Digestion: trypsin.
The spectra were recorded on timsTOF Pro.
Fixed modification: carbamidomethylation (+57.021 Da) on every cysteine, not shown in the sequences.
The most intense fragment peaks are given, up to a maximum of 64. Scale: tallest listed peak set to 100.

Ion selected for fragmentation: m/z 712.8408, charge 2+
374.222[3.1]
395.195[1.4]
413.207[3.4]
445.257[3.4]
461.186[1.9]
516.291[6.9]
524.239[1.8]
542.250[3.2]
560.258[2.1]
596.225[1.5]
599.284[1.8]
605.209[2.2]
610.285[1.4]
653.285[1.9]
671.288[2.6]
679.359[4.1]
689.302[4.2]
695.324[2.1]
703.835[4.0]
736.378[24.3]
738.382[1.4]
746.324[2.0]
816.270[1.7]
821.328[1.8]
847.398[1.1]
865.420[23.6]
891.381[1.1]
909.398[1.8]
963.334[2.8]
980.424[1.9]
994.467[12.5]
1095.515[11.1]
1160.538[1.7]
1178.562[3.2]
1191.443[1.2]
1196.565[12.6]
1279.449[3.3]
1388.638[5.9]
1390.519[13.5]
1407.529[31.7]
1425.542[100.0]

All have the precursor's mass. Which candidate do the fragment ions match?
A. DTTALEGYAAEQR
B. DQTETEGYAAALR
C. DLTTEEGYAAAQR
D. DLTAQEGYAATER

C fits best. In terms of matched b and y ions, the counts are 0 for A, 0 for B, 14 for C and 2 for D.

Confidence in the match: 99%
Peaks accounted for: {"374.222": "y3+", "413.207": "b4-H2O+", "445.257": "y4+", "516.291": "y5+", "542.250": "b5-H2O+", "560.258": "b5+", "671.288": "b6-H2O+", "679.359": "y6+", "689.302": "b6+", "703.835": "precursor-H2O++", "736.378": "y7+", "746.324": "b7+", "847.398": "y8-H2O+", "865.420": "y8+", "891.381": "b8-H2O+", "909.398": "b8+", "980.424": "b9+", "994.467": "y9+", "1095.515": "y10+", "1178.562": "y11-H2O+", "1196.565": "y11+"}